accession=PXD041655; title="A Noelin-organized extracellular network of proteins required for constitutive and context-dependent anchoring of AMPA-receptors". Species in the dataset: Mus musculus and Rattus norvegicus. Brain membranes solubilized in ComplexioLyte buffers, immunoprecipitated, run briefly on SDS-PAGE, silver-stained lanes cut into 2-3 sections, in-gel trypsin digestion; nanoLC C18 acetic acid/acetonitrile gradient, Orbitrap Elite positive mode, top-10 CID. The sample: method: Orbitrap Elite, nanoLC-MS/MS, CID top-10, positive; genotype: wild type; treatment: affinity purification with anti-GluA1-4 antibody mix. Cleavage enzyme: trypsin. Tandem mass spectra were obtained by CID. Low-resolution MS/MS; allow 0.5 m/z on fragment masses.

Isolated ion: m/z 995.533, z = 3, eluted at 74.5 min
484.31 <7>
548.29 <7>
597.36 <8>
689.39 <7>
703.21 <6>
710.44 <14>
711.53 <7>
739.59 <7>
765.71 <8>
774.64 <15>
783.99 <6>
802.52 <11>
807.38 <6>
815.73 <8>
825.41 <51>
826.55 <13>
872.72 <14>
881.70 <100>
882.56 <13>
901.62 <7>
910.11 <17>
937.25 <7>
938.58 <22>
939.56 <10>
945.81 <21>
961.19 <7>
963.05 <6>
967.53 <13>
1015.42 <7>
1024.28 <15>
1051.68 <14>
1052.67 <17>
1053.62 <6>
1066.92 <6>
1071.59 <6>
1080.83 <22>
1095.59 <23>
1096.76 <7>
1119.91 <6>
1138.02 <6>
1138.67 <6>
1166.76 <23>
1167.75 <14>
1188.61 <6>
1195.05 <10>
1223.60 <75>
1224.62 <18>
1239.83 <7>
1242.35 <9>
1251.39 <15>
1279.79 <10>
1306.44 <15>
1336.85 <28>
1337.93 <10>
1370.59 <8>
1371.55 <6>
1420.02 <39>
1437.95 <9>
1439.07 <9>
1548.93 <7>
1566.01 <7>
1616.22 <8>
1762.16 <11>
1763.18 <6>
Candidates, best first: no reliable match